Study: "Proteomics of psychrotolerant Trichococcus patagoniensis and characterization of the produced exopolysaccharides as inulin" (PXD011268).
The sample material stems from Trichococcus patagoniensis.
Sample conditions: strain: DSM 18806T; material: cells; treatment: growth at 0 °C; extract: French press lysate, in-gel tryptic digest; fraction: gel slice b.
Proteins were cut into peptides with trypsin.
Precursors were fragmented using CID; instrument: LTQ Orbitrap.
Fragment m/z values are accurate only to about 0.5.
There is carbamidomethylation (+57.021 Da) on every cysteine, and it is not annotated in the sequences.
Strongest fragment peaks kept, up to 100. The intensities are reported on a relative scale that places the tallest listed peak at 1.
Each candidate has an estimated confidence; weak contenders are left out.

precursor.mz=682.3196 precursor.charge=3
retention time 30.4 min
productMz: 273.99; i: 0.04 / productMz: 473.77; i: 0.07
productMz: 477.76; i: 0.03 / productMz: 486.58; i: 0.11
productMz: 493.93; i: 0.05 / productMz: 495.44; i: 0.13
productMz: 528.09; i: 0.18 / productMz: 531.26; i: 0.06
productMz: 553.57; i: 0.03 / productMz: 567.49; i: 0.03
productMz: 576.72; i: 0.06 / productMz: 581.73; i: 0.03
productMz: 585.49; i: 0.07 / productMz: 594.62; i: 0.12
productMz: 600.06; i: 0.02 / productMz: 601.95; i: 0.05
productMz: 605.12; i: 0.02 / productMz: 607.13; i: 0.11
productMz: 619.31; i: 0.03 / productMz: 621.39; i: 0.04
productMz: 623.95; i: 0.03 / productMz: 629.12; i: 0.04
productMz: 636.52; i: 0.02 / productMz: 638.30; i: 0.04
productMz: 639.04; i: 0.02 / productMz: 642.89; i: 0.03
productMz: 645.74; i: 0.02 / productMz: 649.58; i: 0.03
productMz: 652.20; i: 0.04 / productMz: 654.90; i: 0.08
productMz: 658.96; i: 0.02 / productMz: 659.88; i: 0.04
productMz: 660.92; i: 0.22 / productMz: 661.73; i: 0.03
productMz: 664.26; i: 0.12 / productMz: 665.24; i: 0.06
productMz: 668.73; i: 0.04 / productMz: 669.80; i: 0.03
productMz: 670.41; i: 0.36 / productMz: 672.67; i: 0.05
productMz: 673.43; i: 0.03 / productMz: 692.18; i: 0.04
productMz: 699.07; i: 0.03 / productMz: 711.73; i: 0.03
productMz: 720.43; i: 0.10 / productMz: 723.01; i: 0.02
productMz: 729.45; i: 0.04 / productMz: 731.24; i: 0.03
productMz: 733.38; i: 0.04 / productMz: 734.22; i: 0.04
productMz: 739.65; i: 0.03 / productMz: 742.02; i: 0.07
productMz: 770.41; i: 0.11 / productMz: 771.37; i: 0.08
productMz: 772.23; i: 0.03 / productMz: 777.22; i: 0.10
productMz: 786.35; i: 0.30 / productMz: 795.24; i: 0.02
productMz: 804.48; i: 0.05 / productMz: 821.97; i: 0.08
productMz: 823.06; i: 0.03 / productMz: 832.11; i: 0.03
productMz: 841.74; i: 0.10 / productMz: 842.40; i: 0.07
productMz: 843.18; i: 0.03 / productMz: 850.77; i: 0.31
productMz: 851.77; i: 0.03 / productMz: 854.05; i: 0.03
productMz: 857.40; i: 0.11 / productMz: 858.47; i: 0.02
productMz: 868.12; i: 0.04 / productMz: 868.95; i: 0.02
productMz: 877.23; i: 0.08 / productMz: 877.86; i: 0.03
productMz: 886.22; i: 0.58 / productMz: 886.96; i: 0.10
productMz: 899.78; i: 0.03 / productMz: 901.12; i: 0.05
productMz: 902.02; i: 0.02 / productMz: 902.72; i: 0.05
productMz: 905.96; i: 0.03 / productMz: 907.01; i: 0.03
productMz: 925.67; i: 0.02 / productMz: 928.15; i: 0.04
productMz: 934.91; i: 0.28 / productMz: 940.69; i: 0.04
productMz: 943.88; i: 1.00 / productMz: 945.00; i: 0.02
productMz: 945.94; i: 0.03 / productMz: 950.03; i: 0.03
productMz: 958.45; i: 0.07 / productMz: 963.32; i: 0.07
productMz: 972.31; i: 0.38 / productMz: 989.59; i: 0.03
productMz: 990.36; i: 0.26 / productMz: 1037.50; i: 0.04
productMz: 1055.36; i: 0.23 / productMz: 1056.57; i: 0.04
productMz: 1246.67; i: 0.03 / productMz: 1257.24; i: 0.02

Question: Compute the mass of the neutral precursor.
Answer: The calculation (m/z − 1.00728) × 3 returns 2043.937 Da.

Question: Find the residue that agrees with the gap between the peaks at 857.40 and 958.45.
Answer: The match is threonine (T): gap 101.05, residue mass 101.05.

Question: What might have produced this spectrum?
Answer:
#1 TGDAEMHTM[Oxidation]PTSTVFYLK (0.95)

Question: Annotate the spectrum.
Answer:
- y6, 770.41
- y7, 857.40
- y8, 958.45
- y9, 1055.36
- y9 2+, 528.09
- y13 2+, 786.35
- y14 2+, 850.77
- y15 2+, 886.22
- y16 2+, 943.88
- y17 2+, 972.31
- b3, 273.99
- b6, 605.12
- b9, 990.36
- b9 2+, 495.44
- b11 2+, 594.62
- y16-H2O 2+, 934.91
- b9-H2O 2+, 486.58
- y7 13C, 858.47

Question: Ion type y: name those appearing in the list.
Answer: y6, y7, y8, y9, y13, y14, y15, y16 and y17.